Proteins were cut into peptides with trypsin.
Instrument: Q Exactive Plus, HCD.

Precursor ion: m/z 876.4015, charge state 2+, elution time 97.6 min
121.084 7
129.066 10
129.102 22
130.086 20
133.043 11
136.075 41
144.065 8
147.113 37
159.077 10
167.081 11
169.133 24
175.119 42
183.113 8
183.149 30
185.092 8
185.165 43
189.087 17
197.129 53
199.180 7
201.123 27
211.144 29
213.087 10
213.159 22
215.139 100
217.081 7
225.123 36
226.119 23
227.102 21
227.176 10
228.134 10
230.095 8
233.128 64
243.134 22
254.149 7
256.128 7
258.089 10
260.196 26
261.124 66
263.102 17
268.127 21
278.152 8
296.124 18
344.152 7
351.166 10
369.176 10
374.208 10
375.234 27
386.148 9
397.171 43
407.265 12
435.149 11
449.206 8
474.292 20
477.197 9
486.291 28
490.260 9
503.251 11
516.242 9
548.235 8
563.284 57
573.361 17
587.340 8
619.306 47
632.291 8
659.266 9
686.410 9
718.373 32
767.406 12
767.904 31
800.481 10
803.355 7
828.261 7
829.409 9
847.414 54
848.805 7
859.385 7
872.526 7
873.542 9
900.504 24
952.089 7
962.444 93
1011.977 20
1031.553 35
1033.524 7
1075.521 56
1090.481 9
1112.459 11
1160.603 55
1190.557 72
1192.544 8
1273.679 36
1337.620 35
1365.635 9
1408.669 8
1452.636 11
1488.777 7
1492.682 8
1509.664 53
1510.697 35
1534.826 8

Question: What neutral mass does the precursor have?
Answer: With 1.00728 as the proton mass, (m/z − 1.00728) × 2 = 1750.788 Da.

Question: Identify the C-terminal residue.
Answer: R, that is, arginine.

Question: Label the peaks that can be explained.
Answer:
  175.119 y1+ +R
  375.234 y3+ +SI
  490.260 y4+ +D
  619.306 y5+ +E
  718.373 y6+ +V
  847.414 y7+ +E
  962.444 y8+ +D
  1075.521 y9+ +L
  1190.557 y10+ +D
  1337.620 y11+ +F
  1452.636 y12+ +D
  1509.664 y13+ +G
  243.134 b2+ +EI
  829.409 y7-H2O+
  803.355 y14-NH3++
  225.123 b2-H2O+
  397.171 b4-H2O+
  659.266 b6-H2O+
  215.139 a2+
  435.149 internal GDFD

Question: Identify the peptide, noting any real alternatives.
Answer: EIGDFDLDEVEDSIR, 0.99

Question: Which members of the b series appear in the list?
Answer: b2.

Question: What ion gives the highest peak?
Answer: Assignment for m/z 215.139: a2+, i.e. the first 2 residues (EI), charge 1+, minus CO.